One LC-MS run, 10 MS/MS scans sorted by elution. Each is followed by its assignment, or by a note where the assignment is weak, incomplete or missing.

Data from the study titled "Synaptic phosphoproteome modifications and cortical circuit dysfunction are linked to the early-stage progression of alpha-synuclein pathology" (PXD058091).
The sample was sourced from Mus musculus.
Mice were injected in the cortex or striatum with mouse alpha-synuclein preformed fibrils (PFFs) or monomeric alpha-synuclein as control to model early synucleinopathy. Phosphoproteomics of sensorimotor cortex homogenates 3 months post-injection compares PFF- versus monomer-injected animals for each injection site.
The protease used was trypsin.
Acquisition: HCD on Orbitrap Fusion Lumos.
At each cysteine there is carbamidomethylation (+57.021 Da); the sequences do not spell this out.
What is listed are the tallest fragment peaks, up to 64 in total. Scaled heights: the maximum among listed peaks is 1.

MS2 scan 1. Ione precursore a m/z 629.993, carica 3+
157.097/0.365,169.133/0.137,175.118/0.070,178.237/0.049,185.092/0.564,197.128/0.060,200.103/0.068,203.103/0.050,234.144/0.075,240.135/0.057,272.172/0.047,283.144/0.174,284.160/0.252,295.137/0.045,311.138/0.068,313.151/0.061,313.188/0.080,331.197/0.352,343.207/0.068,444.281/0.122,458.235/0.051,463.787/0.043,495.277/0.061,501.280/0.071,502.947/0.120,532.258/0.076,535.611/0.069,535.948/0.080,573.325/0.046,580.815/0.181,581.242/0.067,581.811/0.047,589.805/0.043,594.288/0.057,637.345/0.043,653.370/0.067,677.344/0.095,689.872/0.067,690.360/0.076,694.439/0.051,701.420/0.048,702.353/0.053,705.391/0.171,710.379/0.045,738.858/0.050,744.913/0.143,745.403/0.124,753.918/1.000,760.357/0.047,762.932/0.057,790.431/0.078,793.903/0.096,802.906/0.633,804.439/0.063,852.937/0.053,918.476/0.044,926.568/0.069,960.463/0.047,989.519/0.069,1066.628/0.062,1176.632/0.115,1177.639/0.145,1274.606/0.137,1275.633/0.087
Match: SPVPSQQAS[+79.9663]PKKELPSK (prob. 99%)
Chemical formula: C79H135N22O29P; Explained intensity: 59%
Fragment matches: 753.918 is y14-H3PO4++; 802.906 is y14++; 185.092 is b2; 157.097 is a2; 331.197 is y3; 284.160 is b3; 705.391 is y13-H3PO4++; 169.133 is internal-PV-CO; 444.281 is y4; 793.903 is y14-H2O++; 1275.633 is y11-NH3; 313.188 is y3-H2O; 234.144 is y2; 926.568 is y8; 200.103 is internal-QA; 1066.628 is y10-H3PO4; 313.151 is internal-PSQ; 197.128 is internal-PV; 702.353 is y12-NH3++; 701.420 is y6; 573.325 is y5; 295.137 is internal-PSQ-H2O; 463.787 is y8++

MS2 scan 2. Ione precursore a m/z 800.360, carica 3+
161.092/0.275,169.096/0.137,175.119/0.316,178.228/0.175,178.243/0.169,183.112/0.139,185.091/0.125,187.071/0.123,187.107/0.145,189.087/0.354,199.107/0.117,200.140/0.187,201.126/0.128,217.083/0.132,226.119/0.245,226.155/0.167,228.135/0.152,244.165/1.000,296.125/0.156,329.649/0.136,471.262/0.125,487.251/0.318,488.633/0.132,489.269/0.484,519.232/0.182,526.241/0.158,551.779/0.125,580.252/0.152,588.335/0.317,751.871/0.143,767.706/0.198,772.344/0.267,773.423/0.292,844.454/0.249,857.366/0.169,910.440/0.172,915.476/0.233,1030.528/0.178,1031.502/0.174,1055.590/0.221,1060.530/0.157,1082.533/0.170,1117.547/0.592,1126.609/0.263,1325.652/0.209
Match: STSDKPSS[+79.9663]PESVSDAANAVSGTPK (prob. 60%); STSDKPS[+79.9663]SPESVSDAANAVSGTPK (prob. 20%); STSDKPSSPES[+79.9663]VSDAANAVSGTPK (prob. 5%); another sequence or form (prob. 15%)
Positional isomers that this scan does not fully resolve.
Fragment matches (top candidate): 244.165 is y2; 1117.547 is y12; 489.269 is y5; 189.087 is b2; 588.335 is y6; 773.423 is y8; 161.092 is a2; 772.344 is b8-H3PO4; 844.454 is y9; 915.476 is y10; 767.706 is p-H3PO4+++; 519.232 is b5; 1030.528 is y11; 857.366 is b18-H3PO4++; 226.155 is y2-H2O; 187.107 is internal-SV; 169.096 is internal-SV-H2O; 217.083 is internal-ES; 185.091 is internal-PS; 471.262 is y5-H2O; 187.071 is internal-DA; 199.107 is internal-TP

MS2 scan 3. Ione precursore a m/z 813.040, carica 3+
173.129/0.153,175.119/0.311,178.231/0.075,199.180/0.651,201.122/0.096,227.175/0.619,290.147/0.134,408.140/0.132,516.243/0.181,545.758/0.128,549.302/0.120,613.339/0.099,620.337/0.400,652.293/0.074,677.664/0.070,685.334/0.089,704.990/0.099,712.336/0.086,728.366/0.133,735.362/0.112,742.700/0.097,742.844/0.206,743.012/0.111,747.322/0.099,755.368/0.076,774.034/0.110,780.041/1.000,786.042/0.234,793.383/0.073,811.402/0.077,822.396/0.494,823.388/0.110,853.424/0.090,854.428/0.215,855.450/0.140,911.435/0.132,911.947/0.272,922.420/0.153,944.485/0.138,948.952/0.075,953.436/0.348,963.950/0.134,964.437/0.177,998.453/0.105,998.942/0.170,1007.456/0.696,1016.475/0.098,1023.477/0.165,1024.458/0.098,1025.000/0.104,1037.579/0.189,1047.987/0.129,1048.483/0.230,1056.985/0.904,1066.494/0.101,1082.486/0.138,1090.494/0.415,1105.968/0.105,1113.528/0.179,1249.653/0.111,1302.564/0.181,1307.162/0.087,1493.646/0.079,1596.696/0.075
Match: ILVSSSRPQS[+79.9663]PDHMSDASISSR (prob. 75%); ILVSS[+79.9663]SRPQSPDHMSDASISSR (prob. 5%); ILVSSS[+79.9663]RPQSPDHMSDASISSR (prob. 5%)
Positional isomers that this scan does not fully resolve.
Fragment matches (top candidate): 1056.985 is y20-H3PO4++; 1007.456 is y19-H3PO4++; 199.180 is a2; 227.175 is b2; 822.396 is y8; 1090.494 is y10; 620.337 is y6; 953.436 is y9; 175.119 is y1; 742.844 is b13++; 1037.579 is b10-H3PO4; 1302.564 is y12; 1113.528 is y21-H3PO4++; 173.129 is internal-SI-CO; 549.302 is y5; 735.362 is y7; 1249.653 is b12-H3PO4; 1105.968 is y20++; 201.122 is internal-SI; 1596.696 is y15-H3PO4

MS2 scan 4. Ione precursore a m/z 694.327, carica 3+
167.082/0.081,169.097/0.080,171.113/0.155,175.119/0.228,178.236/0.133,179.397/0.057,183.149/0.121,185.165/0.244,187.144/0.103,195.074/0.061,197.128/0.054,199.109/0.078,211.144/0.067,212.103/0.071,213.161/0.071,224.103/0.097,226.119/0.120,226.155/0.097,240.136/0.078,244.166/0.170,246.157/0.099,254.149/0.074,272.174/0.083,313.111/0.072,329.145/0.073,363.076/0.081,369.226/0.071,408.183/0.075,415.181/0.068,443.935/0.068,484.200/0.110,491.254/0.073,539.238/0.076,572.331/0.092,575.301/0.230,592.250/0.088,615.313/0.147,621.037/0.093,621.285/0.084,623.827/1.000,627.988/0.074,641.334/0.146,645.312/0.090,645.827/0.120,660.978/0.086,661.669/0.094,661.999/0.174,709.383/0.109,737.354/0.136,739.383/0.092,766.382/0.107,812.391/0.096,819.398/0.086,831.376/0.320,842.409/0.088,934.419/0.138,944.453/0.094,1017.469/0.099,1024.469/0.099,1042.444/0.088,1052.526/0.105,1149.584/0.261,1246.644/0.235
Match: TPTDS[+79.9663]PGVPPSANAHHLFR (prob. 95%)
Chemical formula: C88H134N27O30P; Explained intensity: 43%
Fragment matches: 623.827 is y11++; 1149.584 is y10; 1246.644 is y11; 575.301 is y10++; 175.119 is y1; 661.999 is p-H3PO4+++ M+1; 171.113 is a2; 615.313 is y11-NH3++; 737.354 is b8-H3PO4; 484.200 is b5-H3PO4; 709.383 is y5; 1052.526 is y9; 661.669 is p-H3PO4+++; 572.331 is y4; 842.409 is y16-H3PO4++; 199.109 is b2; 254.149 is internal-PGV; 415.181 is b4

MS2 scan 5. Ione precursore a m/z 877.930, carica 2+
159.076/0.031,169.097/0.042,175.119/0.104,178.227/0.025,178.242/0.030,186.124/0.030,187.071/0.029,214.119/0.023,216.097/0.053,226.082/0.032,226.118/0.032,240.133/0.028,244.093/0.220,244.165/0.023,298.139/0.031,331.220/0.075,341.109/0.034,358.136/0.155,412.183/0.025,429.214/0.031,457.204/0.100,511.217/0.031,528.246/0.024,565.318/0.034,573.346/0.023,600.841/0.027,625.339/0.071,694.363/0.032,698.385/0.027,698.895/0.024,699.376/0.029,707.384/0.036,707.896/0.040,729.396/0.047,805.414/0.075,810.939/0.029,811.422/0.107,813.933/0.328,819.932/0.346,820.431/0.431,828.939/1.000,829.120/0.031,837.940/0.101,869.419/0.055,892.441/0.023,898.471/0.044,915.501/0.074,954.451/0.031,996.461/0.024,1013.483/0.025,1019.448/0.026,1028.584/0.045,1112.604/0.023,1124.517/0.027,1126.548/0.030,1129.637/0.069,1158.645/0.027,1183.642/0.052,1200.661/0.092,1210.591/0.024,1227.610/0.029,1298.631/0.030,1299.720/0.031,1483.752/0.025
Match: NENVATLSVSS[+79.9663]LERR (prob. 55%); NENVATLSVS[+79.9663]SLERR (prob. 40%); NENVATLS[+79.9663]VSSLERR (prob. 5%)
Positional isomers that this scan does not fully resolve.
Fragment matches (top candidate): 828.939 is p-H3PO4++; 244.093 is b2; 358.136 is b3; 175.119 is y1; 457.204 is b4; 1200.661 is y11-H3PO4; 331.220 is y2; 915.501 is y8-H3PO4; 1129.637 is y10-H3PO4; 869.419 is p-NH3++; 216.097 is a2; 729.396 is y6-H3PO4; 1028.584 is y9-H3PO4; 341.109 is b3-NH3; 565.318 is y10-H3PO4++; 226.082 is b2-H2O; 511.217 is b5-NH3; 186.124 is internal-NV-CO; 1227.610 is y10; 600.841 is y11-H3PO4++; 1013.483 is y8; 528.246 is b5; 996.461 is y8-NH3; 1210.591 is y10-NH3; 573.346 is y4; 214.119 is internal-NV

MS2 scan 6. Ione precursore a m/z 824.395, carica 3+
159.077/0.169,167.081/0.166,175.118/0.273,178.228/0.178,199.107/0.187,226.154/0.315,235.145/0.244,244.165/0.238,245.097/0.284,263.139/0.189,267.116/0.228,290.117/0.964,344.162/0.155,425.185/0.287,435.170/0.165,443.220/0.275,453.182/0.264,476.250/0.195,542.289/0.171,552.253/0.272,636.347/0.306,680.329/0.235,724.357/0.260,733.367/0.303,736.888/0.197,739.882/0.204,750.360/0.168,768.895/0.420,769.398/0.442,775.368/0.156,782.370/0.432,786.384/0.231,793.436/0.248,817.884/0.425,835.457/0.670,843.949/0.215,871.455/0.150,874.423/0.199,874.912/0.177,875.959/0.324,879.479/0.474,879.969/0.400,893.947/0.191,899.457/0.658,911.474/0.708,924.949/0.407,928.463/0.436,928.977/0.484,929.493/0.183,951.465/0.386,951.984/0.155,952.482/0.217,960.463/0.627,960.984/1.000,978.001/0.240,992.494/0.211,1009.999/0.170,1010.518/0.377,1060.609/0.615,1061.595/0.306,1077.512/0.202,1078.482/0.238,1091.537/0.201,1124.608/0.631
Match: TGMYVATLAGSQS[+79.9663]PKPLM[+15.9949]VHMR (prob. 85%); TGMYVATLAGS[+79.9663]QSPKPLM[+15.9949]VHMR (prob. 10%)
Positional isomers that this scan does not fully resolve.
Chemical formula: C103H172N29O33PS3; Explained intensity: 57%
Fragment matches (top candidate): 290.117 is b3; 911.474 is y17-H3PO4++; 899.457 is y7; 1124.608 is y9; 960.463 is y17++; 1060.609 is y9-CH4SO; 769.398 is y14-H3PO4++ M+1; 928.463 is y17-CH4SO++; 782.370 is y13++; 817.884 is y14++; 768.895 is y14-H3PO4++; 924.949 is y16++; 951.465 is y17-H2O++; 1010.518 is y8-NH3; 875.959 is y16-H3PO4++; 226.154 is internal-PK; 733.367 is y13-H3PO4++; 425.185 is a4; 443.220 is y3; 175.118 is y1; 552.253 is b5; 453.182 is b4; 235.145 is internal-YV-CO; 978.001 is y18-CH4SO++; 1091.537 is y19++; 874.423 is y15++; 263.139 is internal-YV; 542.289 is y4; 1009.999 is y18++; 159.077 is b2; 750.360 is y13-CH4SO++; 435.170 is b4-H2O

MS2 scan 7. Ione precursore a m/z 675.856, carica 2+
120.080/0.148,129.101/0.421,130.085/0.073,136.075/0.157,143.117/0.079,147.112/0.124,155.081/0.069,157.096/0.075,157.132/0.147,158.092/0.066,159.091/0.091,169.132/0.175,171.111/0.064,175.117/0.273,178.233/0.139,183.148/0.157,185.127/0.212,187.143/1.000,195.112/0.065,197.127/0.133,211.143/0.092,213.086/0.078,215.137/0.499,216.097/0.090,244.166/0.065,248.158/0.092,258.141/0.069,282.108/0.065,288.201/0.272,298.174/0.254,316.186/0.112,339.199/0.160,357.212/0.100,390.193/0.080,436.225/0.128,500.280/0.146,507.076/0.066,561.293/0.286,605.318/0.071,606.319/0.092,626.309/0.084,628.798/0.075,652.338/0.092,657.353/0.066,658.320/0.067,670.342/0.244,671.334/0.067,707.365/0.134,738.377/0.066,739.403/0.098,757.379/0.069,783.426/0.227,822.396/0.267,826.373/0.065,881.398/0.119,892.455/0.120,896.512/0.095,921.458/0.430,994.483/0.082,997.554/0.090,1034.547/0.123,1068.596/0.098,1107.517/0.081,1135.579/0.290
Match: IAATILTS[+79.9663]PDLR (prob. 80%); IAATILT[+79.9663]SPDLR (prob. 15%)
Positional isomers that this scan does not fully resolve.
Fragment matches (top candidate): 175.117 is y1; 288.201 is y2; 670.342 is y6-H3PO4; 783.426 is y7-H3PO4; 185.127 is b2; 339.199 is b4-H2O; 157.132 is a2; 500.280 is y4; 881.398 is y7; 357.212 is b4; 1068.596 is y10-H3PO4; 896.512 is y8-H3PO4; 997.554 is y9-H3PO4; 994.483 is y8; 158.092 is y1-NH3
Probable second peptide in the scan: TLTIVDTGIGMTK [z=2] - 147.112 is y1; 215.137 is b2; 248.158 is y2; 316.186 is b3; 606.319 is y6; 707.365 is y7; 822.396 is y8; 921.458 is y9; 1034.547 is y10

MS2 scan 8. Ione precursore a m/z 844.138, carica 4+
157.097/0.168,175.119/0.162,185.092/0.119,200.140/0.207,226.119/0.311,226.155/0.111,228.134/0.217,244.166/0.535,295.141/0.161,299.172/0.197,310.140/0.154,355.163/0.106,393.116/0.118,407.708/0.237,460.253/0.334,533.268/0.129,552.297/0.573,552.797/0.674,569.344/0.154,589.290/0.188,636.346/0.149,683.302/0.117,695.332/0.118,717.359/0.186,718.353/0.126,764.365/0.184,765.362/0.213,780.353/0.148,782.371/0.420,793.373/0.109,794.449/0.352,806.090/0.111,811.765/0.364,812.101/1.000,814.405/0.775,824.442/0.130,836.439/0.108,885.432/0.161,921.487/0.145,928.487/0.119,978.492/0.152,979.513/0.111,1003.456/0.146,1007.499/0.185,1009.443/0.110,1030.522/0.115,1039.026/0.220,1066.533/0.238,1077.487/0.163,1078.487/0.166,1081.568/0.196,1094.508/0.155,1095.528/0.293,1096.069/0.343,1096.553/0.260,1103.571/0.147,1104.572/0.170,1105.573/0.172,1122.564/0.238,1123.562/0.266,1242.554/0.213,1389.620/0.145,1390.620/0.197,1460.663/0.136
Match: SPPDQSAVPNTPPS[+79.9663]T[+79.9663]PVKLEEDLPQEPTSR (prob. 80%); SPPDQSAVPNT[+79.9663]PPST[+79.9663]PVKLEEDLPQEPTSR (prob. 5%); another sequence or form (prob. 15%)
Positional isomers that this scan does not fully resolve.
Fragment matches (top candidate): 814.405 is y7; 782.371 is b8; 460.253 is y4; 407.708 is y7++; 589.290 is y5; 717.359 is y6; 764.365 is b8-H2O; 157.097 is a2; 1078.487 is b11-NH3 M+1; 1077.487 is b11-NH3; 175.119 is y1; 1094.508 is b11; 310.140 is internal-PPD; 185.092 is b2; 683.302 is b7; 355.163 is internal-PQE

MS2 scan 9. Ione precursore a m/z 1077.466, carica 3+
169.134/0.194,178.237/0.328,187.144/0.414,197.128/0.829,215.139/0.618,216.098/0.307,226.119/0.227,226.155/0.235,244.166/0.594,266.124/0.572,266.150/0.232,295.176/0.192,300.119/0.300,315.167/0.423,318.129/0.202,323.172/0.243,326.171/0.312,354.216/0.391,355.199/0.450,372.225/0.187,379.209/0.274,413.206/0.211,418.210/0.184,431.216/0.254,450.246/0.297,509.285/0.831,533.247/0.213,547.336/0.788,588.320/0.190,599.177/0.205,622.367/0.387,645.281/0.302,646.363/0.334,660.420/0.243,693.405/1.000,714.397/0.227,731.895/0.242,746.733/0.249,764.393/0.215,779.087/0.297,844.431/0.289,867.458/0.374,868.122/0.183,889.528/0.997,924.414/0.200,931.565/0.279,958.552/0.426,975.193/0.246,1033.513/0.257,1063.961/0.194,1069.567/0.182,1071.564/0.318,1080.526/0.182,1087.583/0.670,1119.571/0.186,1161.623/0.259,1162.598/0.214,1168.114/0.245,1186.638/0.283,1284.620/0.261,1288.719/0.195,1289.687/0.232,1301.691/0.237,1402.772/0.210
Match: LTESMTNVLEGDS[+79.9663]MDQDVES[+79.9663]PVAIHQPK (prob. 70%); LTESMT[+79.9663]NVLEGDSMDQDVES[+79.9663]PVAIHQPK (prob. 15%); another sequence or form (prob. 15%)
Positional isomers that this scan does not fully resolve.
Fragment matches (top candidate): 693.405 is y6; 889.528 is y8; 509.285 is y4; 197.128 is b2-H2O; 1087.583 is y10-H3PO4; 215.139 is b2; 244.166 is y2; 266.124 is internal-HQ; 355.199 is y3-NH3; 958.552 is y9-H3PO4; 315.167 is internal-TNV; 187.144 is a2; 354.216 is y3-H2O; 622.367 is y5; 326.171 is b3-H2O; 216.098 is internal-TN; 300.119 is internal-TES-H2O; 450.246 is internal-AIHQ; 379.209 is internal-IHQ; 431.216 is b4; 1301.691 is y12-H3PO4; 226.155 is y2-H2O; 226.119 is internal-QP; 413.206 is b4-H2O; 318.129 is internal-TES; 372.225 is y3

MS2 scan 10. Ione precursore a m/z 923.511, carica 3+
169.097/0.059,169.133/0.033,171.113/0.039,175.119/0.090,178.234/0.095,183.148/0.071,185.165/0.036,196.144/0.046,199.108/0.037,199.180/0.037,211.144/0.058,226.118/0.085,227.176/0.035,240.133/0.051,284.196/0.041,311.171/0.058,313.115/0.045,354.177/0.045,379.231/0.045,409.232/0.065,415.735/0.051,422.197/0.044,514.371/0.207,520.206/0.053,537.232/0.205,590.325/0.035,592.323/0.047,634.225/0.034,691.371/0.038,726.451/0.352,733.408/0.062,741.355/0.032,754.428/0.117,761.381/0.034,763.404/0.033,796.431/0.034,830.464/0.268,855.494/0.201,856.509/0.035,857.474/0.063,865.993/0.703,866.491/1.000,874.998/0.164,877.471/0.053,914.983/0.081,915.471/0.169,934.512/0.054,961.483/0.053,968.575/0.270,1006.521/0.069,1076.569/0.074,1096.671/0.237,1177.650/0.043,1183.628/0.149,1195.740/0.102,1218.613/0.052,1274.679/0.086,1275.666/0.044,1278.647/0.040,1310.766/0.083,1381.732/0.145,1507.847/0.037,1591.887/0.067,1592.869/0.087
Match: LLEGSLGEPAPLPLPTPQQPPAGVPHR (prob. 90%)
Chemical formula: C126H202N34O36; Explained intensity: 16%
Fragment matches: 830.464 is y8; 1183.628 is y11; 1381.732 is y13; 175.119 is y1; 1591.887 is y15; 409.232 is y3; 733.408 is y7; 415.735 is y8++; 592.323 is y11++; 1177.650 is b12; 691.371 is y13++; 199.180 is a2; 227.176 is b2; 796.431 is y15++